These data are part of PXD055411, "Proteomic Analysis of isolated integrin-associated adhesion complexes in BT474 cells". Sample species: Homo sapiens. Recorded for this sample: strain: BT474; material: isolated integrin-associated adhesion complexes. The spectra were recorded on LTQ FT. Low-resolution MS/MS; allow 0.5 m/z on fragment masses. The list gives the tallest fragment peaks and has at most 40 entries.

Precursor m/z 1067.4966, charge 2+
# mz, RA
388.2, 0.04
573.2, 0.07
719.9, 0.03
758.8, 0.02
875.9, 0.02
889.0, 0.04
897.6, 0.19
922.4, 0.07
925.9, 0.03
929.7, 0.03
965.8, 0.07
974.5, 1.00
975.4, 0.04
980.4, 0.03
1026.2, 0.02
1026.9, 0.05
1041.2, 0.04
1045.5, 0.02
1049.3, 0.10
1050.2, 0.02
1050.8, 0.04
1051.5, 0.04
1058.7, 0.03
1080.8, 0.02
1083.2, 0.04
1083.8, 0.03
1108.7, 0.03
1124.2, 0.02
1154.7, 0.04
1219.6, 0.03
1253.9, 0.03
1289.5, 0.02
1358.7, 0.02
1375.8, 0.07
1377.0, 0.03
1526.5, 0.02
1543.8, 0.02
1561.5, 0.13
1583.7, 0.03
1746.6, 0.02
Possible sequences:
#1 GEPGP[+15.9949]PGPAGFAGPP[+15.9949]GADGQP[+15.9949]GAK, probability 0.35
#2 GEPGPP[+15.9949]GPAGFAGPP[+15.9949]GADGQP[+15.9949]GAK, probability 0.35
#3 GEPGP[+15.9949]PGPAGFAGP[+15.9949]PGADGQP[+15.9949]GAK, probability 0.10
#4 GEPGPP[+15.9949]GPAGFAGP[+15.9949]PGADGQP[+15.9949]GAK, probability 0.10
The site of the modification is ambiguous.
Source protein: Collagen alpha-1(I) chain (COL1A1, P02452) | Position in protein: 803-826 | Organism: Homo sapiens | Precursor neutral mass: 2132.979 Da
Ions assigned for the leading candidate:
y4: 388.2
y6 +GQ: 573.2
y10: 929.7
y13 +AGP: 1154.7
y18: 1583.7
y20^2 +P[+15.9949]P: 897.6
y21^2 +G: 925.9
y22^2 +P: 974.5
b11: 980.4
b12 +A: 1051.5
b13 +G: 1108.7
b16 +PP[+15.9949]G: 1375.8
b18 +AD: 1561.5
b18-H2O: 1543.8
precursor-H2O^2: 1058.7